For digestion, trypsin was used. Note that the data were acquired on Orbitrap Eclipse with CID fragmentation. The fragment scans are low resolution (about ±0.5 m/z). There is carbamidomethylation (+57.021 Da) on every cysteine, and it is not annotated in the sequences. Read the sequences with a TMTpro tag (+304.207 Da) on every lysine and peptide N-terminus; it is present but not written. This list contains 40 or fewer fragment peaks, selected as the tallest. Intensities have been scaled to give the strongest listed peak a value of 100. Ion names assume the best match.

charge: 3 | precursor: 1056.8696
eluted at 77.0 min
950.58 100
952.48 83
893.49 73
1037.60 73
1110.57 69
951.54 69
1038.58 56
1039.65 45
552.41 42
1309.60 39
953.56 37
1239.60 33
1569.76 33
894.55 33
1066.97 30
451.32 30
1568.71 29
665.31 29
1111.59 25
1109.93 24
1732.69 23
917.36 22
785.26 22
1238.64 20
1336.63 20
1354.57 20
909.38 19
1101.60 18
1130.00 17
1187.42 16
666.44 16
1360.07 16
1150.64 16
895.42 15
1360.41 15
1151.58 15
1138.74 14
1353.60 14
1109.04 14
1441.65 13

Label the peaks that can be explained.
* 451.32 = y1
* 552.41 = y2
* 665.31 = y3
* 666.44 = y3 iso1
* 785.26 = b13++
* 893.49 = y5
* 894.55 = y5 iso1
* 917.36 = b15++
* 950.58 = y6
* 951.54 = y6 iso1
* 952.48 = b6
* 953.56 = b6 iso1
* 1037.60 = y7
* 1038.58 = y7 iso1
* 1066.97 = b18++
* 1109.04 = y19++
* 1109.93 = b19++
* 1110.57 = b8
* 1111.59 = b8 iso1
* 1130.00 = b20-H2O++ or b20-NH3++
* 1138.74 = b20++
* 1150.64 = y8
* 1187.42 = b21++
* 1238.64 = b9
* 1309.60 = b23++
* 1336.63 = b10-NH3 or y10
* 1353.60 = b10
* 1360.07 = b24++
* 1568.71 = b13
* 1569.76 = b13 iso1

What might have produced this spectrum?
YGAQDISAQDSGAYTGEISGPMLTK (confidence 99%)

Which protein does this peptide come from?
Triosephosphate isomerase (tpiA, A0A291Q5X7), residues 70 to 94.

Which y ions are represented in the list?
y1, y2, y3, y5, y6, y7, y8 and y19.